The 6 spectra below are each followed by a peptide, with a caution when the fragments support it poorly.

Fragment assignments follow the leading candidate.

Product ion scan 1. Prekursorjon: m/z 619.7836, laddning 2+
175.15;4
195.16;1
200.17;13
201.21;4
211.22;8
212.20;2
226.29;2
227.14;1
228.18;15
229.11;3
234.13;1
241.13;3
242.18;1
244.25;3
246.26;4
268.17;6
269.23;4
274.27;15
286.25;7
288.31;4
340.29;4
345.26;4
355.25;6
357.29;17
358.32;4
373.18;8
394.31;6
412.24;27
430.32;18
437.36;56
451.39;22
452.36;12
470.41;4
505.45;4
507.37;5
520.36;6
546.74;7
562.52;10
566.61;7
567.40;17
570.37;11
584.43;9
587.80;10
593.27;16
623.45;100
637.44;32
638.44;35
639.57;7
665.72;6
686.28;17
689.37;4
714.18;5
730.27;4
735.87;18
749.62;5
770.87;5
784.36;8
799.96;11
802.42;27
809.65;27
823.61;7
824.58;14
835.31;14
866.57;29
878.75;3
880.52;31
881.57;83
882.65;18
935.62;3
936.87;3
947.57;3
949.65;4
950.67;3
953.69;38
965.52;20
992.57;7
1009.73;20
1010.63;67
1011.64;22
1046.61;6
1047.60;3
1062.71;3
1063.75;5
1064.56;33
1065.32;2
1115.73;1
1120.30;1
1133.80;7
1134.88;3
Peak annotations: y1 +R at 175.15, y2 +V at 274.27, y3 +Y at 437.36, y4 +W at 623.45, y5 +W at 809.65, y6 +G at 866.57, y7 +S at 953.69, b2 +(fo)-QE at 286.25, b3 +S at 373.18, b4 +G at 430.32, b6 +WW at 802.42, b7 +Y at 965.52, b8 +V at 1064.56, y7-H2O at 935.62, b2-H2O at 268.17, b3-H2O at 355.25, b4-H2O at 412.24, b6-H2O at 784.36, b7-H2O at 947.57, b8-H2O at 1046.61, a3 at 345.26
Assignment: (fo)-QESGWWYVR
How sure: moderate

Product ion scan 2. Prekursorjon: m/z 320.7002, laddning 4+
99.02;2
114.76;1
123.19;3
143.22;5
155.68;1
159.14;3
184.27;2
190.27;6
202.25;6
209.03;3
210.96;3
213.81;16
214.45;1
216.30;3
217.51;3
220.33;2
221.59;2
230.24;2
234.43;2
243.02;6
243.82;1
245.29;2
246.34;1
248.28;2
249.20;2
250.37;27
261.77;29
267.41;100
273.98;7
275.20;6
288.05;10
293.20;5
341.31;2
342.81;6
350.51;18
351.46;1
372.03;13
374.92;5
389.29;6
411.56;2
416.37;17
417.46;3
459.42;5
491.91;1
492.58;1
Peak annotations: no assignments
Assignment: no reliable match

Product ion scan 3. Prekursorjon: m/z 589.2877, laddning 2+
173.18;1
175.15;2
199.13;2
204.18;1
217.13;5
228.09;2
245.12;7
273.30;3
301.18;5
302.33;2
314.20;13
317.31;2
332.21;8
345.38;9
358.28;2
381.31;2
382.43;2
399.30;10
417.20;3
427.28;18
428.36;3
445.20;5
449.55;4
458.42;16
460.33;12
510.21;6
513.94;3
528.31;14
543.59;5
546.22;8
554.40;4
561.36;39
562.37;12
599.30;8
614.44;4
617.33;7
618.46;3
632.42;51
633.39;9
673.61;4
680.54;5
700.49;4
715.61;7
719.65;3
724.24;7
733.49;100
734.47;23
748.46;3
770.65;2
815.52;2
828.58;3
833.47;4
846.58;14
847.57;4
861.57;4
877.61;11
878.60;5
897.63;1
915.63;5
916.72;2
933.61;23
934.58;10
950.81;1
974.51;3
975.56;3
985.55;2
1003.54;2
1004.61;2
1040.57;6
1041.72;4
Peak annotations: y1 +R at 175.15, y3 +GL at 345.38, y4 +D at 460.33, y5 +T at 561.36, y6 +A at 632.42, y7 +T at 733.49, y8 +L at 846.58, y9 +S at 933.61, b2 +N(deam)E at 245.12, b3 +S at 332.21, b4 +L at 445.20, b5 +T at 546.22, b6 +A at 617.33, b8 +TD at 833.47, b10 +GL at 1003.54, y6-H2O at 614.44, y8-H2O at 828.58, y9-H2O at 915.63, y9-H2O^2 at 458.42, b2-NH3 at 228.09, b3-H2O at 314.20, b4-H2O at 427.28, b5-H2O at 528.31, b6-H2O at 599.30, b7-H2O at 700.49, b8-H2O at 815.52, b10-H2O at 985.55, a2 at 217.13, a4 at 417.20, y5 13C at 562.37, b6 13C at 618.46, y6 13C at 633.39, y7 13C at 734.47, y8 13C at 847.57, y9-H2O 13C at 916.72, y9 13C at 934.58, b10 13C at 1004.61
Assignment: N(deam)ESLTATDGLR
How sure: very strong
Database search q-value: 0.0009
Residues the ladder does not order: N1-E2, G9-L10

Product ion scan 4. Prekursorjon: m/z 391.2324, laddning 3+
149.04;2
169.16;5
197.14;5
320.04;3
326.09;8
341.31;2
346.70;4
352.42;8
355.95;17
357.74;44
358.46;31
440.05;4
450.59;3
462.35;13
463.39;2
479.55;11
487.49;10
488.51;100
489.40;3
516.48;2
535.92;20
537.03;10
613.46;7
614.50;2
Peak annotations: y4 at 516.48, y5 +P at 613.46, y6^2 +P at 355.95, y8^2 +PA at 440.05, y9^2 +P at 488.51, y9^3 at 326.09, y10^3 +P at 358.46, b2 +VP at 197.14, b5 +PPA at 462.35, y9-H2O^2 at 479.55, a2 at 169.16, b5 13C at 463.39, y5 13C at 614.50
Assignment: VPPPAPPSK(cam)PK
How sure: moderate
Next best: VPPPAPPSKPK(cam) [very weak]
The fragments leave the site open.

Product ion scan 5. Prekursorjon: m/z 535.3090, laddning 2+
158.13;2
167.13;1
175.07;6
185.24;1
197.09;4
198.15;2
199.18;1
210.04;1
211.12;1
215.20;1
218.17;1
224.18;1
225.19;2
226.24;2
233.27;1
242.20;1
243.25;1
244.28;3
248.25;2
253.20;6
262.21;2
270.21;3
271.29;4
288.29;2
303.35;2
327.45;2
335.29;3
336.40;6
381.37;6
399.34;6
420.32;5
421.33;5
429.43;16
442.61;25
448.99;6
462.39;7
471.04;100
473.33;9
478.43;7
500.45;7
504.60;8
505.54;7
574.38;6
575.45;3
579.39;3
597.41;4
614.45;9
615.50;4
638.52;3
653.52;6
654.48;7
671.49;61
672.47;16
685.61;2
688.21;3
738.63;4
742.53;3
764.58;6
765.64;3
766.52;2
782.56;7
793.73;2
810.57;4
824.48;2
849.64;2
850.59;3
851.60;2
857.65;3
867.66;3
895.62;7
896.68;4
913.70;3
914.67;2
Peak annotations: y2 +LR at 288.29, y4 +GQ at 473.33, y5 +T at 574.38, y6 +P at 671.49, y8^2 +LR at 471.04, b5 at 597.41, b7 +GQ at 782.56, b8 +L at 895.62, y2-NH3 at 271.29, y6-H2O at 653.52, y7-NH3 at 810.57, b3-H2O at 381.37, b4-H2O at 478.43, b5-H2O at 579.39, b7-H2O at 764.58, y6 13C at 672.47, b7-H2O 13C at 765.64, b8 13C at 896.68
Assignment: Q(deam)LRPTGQLR
How sure: very strong
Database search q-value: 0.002
Residues the ladder does not order: L2-R3, G6-Q7

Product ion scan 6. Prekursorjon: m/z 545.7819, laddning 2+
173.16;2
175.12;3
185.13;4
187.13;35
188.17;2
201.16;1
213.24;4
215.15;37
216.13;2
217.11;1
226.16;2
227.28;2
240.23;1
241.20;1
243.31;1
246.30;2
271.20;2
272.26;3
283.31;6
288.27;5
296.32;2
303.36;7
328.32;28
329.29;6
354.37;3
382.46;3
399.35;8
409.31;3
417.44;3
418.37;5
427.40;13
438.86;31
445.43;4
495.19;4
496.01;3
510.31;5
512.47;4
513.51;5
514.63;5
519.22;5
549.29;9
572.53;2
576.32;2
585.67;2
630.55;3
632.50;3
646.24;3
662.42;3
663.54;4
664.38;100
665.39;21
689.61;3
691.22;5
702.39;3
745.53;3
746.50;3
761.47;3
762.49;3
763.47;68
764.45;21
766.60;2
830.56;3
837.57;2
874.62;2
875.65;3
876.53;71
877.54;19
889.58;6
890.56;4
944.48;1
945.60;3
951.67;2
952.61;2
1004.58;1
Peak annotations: y4 at 549.29, y5 +N(deam) at 664.38, y6 +V at 763.47, y7 +L at 876.53, y7^2 at 438.86, b2 +TL at 215.15, b3 +L at 328.32, b4 +V at 427.40, b6 +N(deam)C(cam) at 702.39, b7 +Q at 830.56, b4-H2O at 409.31, a2 at 187.13, a4 at 399.35, y5 13C at 665.39, y6 13C at 764.45, y7 13C at 877.54
Assignment: TLLVN(deam)C(cam)QNK
How sure: very strong
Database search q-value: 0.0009
Residues the ladder does not order: T1-L2, N8-K9

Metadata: The sample was obtained from Homo sapiens. The protease used was trypsin. Instrument = LTQ Orbitrap Velos. Expect fragment mass errors of up to 0.5 m/z.